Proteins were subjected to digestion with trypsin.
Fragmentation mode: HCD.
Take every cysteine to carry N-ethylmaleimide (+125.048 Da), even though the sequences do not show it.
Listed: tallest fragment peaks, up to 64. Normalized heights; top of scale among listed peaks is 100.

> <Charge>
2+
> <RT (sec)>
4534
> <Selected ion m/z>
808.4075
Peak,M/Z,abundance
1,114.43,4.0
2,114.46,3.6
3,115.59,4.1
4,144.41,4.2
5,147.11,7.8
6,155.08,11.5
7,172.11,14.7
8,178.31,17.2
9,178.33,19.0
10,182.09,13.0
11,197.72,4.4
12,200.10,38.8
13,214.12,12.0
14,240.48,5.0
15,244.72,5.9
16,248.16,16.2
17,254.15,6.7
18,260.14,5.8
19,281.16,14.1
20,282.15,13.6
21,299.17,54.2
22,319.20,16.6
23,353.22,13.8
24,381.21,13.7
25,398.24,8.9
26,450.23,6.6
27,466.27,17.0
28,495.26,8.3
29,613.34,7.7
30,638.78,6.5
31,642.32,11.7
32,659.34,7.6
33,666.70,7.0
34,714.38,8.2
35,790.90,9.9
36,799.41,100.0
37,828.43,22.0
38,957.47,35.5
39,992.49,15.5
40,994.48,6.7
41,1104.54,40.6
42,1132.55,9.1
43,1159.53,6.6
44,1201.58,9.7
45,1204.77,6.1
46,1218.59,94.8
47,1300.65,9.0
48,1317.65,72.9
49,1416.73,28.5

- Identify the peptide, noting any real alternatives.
  QAVVNFENTFFATK
ID confidence: confident
Competing matches: none found

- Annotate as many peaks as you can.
  799.41 is precursor-H2O^2, 1218.59 is y10, 1317.65 is y11, 299.17 is b3, 1104.54 is y9, 200.10 is b2, 957.47 is y8, 1416.73 is y12, 828.43 is y7, 466.27 is y4, 319.20 is y3, 248.16 is y2, 172.11 is a2, 281.16 is b3-H2O, 381.21 is b4-NH3, 282.15 is b3-NH3, 182.09 is b2-H2O, 214.12 is int VN, 642.32 is b6-NH3, 1132.55 is b10-H2O, 398.24 is b4, 495.26 is b5-NH3, 714.38 is y6, 147.11 is y1, 613.34 is y5

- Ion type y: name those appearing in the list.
  y1, y2, y3, y4, y5, y6, y7, y8, y9, y10, y11 and y12.